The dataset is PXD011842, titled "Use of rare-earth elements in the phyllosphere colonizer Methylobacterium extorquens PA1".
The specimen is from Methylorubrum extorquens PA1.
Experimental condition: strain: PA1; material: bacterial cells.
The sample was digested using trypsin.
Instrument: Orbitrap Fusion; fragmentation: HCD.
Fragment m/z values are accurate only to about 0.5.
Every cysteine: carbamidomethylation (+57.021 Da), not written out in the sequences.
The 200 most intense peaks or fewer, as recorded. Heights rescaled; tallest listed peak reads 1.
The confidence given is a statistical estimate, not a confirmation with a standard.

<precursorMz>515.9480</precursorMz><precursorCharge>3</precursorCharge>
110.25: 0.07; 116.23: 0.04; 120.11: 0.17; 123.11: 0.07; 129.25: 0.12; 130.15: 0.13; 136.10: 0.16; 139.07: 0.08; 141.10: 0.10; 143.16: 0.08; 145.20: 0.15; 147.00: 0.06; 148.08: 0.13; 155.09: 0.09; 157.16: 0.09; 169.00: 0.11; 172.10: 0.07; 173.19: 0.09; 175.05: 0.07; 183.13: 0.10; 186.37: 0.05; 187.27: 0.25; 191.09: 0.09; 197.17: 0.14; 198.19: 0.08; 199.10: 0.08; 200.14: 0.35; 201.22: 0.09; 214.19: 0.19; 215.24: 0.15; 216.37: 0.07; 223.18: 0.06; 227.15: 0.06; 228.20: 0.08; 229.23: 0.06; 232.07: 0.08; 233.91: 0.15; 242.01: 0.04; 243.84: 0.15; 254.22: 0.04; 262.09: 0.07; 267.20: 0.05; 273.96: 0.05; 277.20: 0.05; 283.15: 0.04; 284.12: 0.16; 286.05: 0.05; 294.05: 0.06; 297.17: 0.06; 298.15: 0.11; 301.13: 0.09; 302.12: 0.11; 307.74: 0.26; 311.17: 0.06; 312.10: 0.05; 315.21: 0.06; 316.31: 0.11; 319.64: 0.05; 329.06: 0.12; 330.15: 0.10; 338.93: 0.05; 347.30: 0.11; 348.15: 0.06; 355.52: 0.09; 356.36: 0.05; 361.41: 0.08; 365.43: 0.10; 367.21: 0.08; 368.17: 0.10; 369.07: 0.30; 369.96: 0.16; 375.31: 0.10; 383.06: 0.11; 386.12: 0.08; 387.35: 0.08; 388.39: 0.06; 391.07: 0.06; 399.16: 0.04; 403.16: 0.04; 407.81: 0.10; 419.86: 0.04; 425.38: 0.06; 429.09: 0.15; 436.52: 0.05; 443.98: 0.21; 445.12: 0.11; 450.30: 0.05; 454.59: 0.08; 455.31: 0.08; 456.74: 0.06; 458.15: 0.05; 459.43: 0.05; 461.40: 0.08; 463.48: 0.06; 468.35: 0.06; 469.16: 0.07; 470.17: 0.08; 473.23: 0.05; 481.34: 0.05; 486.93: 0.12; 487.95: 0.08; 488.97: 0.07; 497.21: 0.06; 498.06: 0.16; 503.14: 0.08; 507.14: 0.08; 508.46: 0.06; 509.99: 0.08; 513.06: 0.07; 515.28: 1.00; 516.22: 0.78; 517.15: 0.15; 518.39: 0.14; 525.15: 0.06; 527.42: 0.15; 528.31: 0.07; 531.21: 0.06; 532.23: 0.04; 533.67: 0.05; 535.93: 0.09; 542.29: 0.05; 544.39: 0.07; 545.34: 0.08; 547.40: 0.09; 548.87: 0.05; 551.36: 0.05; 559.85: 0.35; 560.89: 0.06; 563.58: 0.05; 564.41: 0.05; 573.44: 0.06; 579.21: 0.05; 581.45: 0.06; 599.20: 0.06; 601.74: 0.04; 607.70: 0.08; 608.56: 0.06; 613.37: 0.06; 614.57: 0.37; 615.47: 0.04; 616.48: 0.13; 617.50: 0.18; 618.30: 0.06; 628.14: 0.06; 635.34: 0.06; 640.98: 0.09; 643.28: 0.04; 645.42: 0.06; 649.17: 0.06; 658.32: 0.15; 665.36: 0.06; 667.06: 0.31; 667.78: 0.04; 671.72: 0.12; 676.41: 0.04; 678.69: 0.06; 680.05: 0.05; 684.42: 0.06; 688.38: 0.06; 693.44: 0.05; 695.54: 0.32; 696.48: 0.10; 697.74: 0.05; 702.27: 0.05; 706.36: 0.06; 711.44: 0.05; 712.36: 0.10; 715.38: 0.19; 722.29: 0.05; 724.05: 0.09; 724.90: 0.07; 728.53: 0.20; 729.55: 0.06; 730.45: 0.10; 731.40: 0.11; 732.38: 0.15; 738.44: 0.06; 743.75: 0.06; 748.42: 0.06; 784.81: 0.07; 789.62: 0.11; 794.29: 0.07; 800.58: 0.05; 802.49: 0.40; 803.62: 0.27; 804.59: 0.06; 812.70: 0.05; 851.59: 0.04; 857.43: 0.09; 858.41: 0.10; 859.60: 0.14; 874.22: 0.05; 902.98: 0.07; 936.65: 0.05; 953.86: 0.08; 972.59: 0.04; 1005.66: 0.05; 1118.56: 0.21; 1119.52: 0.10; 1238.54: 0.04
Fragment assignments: y_5 at 614.57 | y_6 +N at 728.53 | y_6(3+) at 243.84 | y_7 +E at 857.43 | y_9 +NF at 1118.56 | y_9(2+) at 559.85 | y_10(2+) +I at 616.48 | y_11(2+) +T at 667.06 | y_12(2+) +N at 724.05 | b_2 +VN at 214.19 | b_3 +T at 315.21 | b_5 +IN at 542.29 | imm F at 120.11 | y_5 isotope at 615.47 | y_6 isotope at 729.55 | y_9 isotope at 1119.52
Rank 1: VNTINFENPEKIK
Reliability: firm
Close rivals: none found
Mass error: +1.5 ppm
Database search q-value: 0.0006
Source protein: Transcription termination factor Rho (rho, A0A2N9AUW6)
Protein's organism: Methylorubrum extorquens
Precursor neutral mass: 1544.822 Da
Residues whose order the peaks leave open: P9-K13